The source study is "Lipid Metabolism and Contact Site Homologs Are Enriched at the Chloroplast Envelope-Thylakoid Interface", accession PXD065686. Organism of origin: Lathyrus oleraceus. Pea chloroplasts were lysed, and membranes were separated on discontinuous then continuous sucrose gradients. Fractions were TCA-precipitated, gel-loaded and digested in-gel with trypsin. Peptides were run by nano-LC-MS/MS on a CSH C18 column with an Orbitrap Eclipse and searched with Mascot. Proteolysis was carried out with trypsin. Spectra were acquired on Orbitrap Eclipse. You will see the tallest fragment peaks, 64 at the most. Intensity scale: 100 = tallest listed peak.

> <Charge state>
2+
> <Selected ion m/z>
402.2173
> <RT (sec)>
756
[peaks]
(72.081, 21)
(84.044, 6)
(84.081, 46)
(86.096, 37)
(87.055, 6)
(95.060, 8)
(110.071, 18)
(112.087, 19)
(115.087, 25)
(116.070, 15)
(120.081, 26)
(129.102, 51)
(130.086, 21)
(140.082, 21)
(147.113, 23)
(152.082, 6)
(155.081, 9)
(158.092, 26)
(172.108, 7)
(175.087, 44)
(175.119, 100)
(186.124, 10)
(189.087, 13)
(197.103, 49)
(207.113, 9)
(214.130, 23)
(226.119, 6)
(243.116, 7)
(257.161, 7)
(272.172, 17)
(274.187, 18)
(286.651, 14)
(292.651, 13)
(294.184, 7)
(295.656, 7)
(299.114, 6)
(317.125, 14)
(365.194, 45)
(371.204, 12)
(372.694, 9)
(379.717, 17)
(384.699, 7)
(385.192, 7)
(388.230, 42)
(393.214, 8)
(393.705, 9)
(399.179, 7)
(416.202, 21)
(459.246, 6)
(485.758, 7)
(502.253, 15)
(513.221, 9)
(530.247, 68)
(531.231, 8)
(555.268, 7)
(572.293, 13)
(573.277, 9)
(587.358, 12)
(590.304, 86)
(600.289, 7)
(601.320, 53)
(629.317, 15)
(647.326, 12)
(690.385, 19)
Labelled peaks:
175.119 y(1)
590.304 y(5)
295.656 y(5)^2
647.326 y(6)
214.130 b(2)
572.293 b(5)
286.651 b(5)^2
629.317 b(6)
158.092 y(1)-NH3
573.277 y(5)-NH3
197.103 b(2)-NH3
555.268 b(5)-NH3
601.320 a(6)
393.214 precursor-H2O^2
393.705 precursor-NH3^2
112.087 imm(R-NH3)
Top candidate: RGSRDGR
Confidence in the match: 0.85
Competing matches: none close
Molecular formula: C29H54N16O11
Mass error: +5.3 ppm
Share of listed intensity explained: 35%
Bonds covered: 4 of 6
Source protein: RNA helicase (KIW84_030752, A0A9D4XTH6)
Measured neutral mass: 802.420 Da